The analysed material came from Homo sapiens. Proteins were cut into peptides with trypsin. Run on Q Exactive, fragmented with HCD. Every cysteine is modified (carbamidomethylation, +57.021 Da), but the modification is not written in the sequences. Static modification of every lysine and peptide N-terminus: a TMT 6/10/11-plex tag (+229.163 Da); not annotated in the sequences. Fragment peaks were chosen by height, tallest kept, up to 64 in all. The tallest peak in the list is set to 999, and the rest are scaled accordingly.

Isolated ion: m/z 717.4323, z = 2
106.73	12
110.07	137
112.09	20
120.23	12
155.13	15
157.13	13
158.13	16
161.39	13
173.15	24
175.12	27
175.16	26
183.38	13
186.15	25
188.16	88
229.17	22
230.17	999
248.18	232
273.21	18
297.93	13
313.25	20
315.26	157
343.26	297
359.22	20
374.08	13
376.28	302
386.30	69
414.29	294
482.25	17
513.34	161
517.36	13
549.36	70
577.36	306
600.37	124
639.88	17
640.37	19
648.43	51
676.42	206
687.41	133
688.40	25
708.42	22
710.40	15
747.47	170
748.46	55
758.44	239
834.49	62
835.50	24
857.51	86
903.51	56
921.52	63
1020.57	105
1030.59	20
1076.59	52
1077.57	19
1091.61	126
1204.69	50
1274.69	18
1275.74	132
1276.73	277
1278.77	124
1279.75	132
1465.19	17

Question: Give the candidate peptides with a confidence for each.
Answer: LAYVASSHK
Estimated confidence: confident
Other contenders: none

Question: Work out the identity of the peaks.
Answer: 230.17 whole tag | 577.36 b(3) | 376.28 y(1) | 343.26 b(1) | 414.29 b(2) | 758.44 y(5) | 676.42 b(4) | 747.47 b(5) | 513.34 y(2) | 315.26 a(1) | 110.07 immonium H | 687.41 y(4) | 1091.61 y(8) | 600.37 y(3) | 1020.57 y(7) | 857.51 y(6) | 549.36 a(3) | 386.30 a(2) | 921.52 b(7) | 834.49 b(6) | 903.51 b(7)-H2O | 648.43 a(4) | 708.42 prec-H2O++

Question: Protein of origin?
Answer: Myosin-9 (MYH9, P35579), residues 191 to 199.

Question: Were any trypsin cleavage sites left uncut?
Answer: Zero.

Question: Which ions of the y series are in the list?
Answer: y1, y2, y3, y4, y5, y6, y7 and y8.